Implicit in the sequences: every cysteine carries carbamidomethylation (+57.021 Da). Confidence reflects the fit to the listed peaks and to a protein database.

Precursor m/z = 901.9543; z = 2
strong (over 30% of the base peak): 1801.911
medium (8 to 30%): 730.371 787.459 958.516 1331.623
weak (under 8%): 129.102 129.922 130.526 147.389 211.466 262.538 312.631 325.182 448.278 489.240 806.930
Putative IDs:
1. ITEKDEEGNPIESTIK | 90%
Calculated monoisotopic mass: 1801.8945 Da
Precursor error: -0.3 ppm
Matched intensity: 23%
Cleavages seen: 4 of 15
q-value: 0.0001
Protein: Conserved oligomeric Golgi complex subunit 1 (LOC113503349, A0A7E5WK17)
Protein positions: 685-700
Observed mass: 1801.894 Da
Residues whose order the peaks leave open: I1-E3, K4-E7, G8-N9, P10-E12, S13-K16
Annotation: 129.102: y1-H2O+ | 448.278: y4+ | 730.371: y13++ | 787.459: y7+ | 958.516: y9+

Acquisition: The study's record names Spodoptera frugiperda and Trichoplusia ni. Experimental condition: strain: High Five; material: cells; extract: tryptic peptides, high pH reversed-phase prefractionated; method: MaxQuant Andromeda peak list, HCD FTMS. Digestion was done with trypsin. Where isotope peaks gave a fragment's charge, it was converted to its singly charged m/z.